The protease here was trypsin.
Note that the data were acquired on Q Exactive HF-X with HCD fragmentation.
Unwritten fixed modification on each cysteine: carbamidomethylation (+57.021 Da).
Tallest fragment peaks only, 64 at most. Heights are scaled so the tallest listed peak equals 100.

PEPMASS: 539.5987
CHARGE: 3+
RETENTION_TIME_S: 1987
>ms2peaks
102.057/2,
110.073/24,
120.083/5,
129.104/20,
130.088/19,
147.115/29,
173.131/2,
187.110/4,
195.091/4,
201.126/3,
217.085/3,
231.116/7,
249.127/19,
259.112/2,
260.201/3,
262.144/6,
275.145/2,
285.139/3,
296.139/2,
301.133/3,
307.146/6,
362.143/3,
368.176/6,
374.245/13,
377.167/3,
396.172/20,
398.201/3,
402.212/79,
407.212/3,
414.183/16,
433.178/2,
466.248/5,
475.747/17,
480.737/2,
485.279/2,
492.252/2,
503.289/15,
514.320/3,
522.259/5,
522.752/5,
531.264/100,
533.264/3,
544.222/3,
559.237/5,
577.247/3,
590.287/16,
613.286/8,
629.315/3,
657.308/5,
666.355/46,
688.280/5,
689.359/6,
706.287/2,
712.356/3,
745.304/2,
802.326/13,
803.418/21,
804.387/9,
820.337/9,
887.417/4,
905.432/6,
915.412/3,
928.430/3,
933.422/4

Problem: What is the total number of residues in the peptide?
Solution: The peptide is 16 residues long.

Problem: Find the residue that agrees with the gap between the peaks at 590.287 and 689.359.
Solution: The observed gap, 99.072, agrees with the residue mass of valine (V), 99.068.

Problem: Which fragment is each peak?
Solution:
147.115 → y1+
262.144 → y2+
533.264 → y5+
590.287 → y6+
689.359 → y7+
804.387 → y8+
905.432 → y9+
195.091 → b2+
296.139 → b3+
466.248 → b5+
613.286 → b6+
307.146 → b6++
712.356 → b7+
928.430 → b9+
129.104 → y1-H2O+
130.088 → y1-NH3+
887.417 → y9-H2O+
398.201 → b8-H2O++
110.073 → immonium H

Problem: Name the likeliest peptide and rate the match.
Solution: GHTVAM(+15.99)VTDVGGVDDK (firm, 99%)
Further peaks fit a co-eluting peptide: EFHYEGGIK (2+, m/z 540.27): y2+ 260.201, y4+ 374.245, b3+ 414.183, y5+ 503.289, b4+ 577.247, y6+ 666.355, y7+ 803.418, b7+ 820.337, b8+ 933.422